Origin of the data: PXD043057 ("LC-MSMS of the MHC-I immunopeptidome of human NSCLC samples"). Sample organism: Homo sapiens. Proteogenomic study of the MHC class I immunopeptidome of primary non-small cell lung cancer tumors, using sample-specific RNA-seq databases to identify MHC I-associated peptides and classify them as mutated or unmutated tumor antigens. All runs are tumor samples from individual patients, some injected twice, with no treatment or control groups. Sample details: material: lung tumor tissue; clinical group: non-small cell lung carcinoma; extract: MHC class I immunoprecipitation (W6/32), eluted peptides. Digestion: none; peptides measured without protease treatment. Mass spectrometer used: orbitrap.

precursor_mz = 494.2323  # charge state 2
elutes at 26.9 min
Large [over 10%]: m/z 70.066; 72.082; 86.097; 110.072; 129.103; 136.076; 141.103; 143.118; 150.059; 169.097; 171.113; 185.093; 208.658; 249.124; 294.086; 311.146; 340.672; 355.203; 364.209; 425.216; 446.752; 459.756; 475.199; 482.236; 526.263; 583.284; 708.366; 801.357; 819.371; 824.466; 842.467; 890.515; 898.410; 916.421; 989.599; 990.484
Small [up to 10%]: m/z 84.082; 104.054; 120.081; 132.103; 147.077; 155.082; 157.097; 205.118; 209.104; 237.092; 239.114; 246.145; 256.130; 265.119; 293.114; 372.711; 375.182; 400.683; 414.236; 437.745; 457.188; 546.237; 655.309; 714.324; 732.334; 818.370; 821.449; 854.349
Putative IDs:
1) APSSVAHTSM, 0.99
Modifications: none | Formula: C40H66N12O15S | Theoretical neutral mass: 986.4491 Da | Cleavages seen: 7 of 9 | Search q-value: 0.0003 | Protein match: U5 small nuclear ribonucleoprotein TSSC4 (TSSC4, Q9Y5U2) | Organism: Homo sapiens | Measured neutral mass: 986.450 Da | Order not fixed by the main ion series: S4-V5, H7-T8
Peaks accounted for: 70.07 = imm(P), 72.08 = imm(V), 104.05 = imm(M), 110.07 = imm(H), 141.10 = a(2), 150.06 = y(1), 157.10 = int. PS-CO, 169.10 = b(2), 185.09 = int. PS, 209.10 = int. AH, 237.09 = y(2), 239.11 = int. HT, 256.13 = b(3), 457.19 = y(4)-H2O, 475.20 = y(4), 546.24 = y(5), 714.32 = y(7)-H2O, 732.33 = y(7), 801.36 = y(8)-H2O, 819.37 = y(8), 898.41 = y(9)-H2O, 916.42 = y(9)
Likely co-fragmented peptide: AVYETPTAH, 2+, precursor 494.74. Ions: 171.11 = b(2), 425.22 = y(4), 526.26 = y(5), 655.31 = y(6), 818.37 = y(7)